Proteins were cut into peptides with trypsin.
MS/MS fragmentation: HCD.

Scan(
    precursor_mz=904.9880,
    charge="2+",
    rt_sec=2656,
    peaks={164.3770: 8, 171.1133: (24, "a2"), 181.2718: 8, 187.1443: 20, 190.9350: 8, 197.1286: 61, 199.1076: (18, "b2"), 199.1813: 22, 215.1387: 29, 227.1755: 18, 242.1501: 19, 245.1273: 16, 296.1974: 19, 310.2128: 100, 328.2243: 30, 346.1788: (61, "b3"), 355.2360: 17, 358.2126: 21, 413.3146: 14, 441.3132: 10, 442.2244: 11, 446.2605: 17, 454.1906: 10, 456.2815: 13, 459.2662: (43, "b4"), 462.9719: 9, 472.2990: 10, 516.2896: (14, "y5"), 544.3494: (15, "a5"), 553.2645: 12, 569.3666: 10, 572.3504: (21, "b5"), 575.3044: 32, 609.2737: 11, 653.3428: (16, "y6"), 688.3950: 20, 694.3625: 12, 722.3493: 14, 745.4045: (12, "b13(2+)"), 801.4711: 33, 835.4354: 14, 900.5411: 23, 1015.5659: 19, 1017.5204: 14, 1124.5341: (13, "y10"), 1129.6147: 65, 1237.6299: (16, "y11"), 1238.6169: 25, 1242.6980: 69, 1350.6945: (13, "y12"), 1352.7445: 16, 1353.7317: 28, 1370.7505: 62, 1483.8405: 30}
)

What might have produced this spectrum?
TPFLILEDNIHPVVAM
ID confidence: 99%
Also possible: none close